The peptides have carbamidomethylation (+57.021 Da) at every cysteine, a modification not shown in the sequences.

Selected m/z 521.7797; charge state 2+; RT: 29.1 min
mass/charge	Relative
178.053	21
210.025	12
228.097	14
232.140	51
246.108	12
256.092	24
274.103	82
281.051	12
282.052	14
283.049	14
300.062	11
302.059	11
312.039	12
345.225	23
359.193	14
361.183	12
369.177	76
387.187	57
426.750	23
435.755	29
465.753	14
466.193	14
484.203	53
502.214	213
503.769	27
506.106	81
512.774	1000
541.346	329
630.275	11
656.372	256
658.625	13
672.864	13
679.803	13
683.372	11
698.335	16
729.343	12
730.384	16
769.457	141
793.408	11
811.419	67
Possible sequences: {"DGTLDPVIGR": "99%"}
Modifications: none
Molecular formula: C44H75N13O16
Precursor error: -0.6 ppm
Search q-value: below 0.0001
Source protein: ATP-dependent Clp protease ATP-binding subunit ClpC (clpC, Q99W78)
Residues: 176-185
Precursor neutral mass: 1041.545 Da
Order not shown by the fragments: D1-G2, P6-V7, G9-R10
Fragment ions: 232.140 [y2], 345.225 [y3], 541.346 [y5], 656.372 [y6], 769.457 [y7], 435.755 [y8^2], 274.103 [b3], 387.187 [b4], 502.214 [b5], 698.335 [b7], 811.419 [b8], 426.750 [y8-H2O^2], 256.092 [b3-H2O], 369.177 [b4-H2O], 484.203 [b5-H2O], 793.408 [b8-H2O], 246.108 [a3], 359.193 [a4], 512.774 [p-H2O^2]

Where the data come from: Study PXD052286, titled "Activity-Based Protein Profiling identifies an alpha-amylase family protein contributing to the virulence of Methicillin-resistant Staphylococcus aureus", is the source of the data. The origin of the sample is Staphylococcus aureus. Sample details: strain: USA300 JE2; material: cells; medium: tryptic soy agar with 100 mM MgCl2; time: 24 h growth; extract: streptavidin enrichment of probe-labelled proteins. The digest was prepared with trypsin. The spectra come from LTQ Orbitrap, and fragmentation was by CID.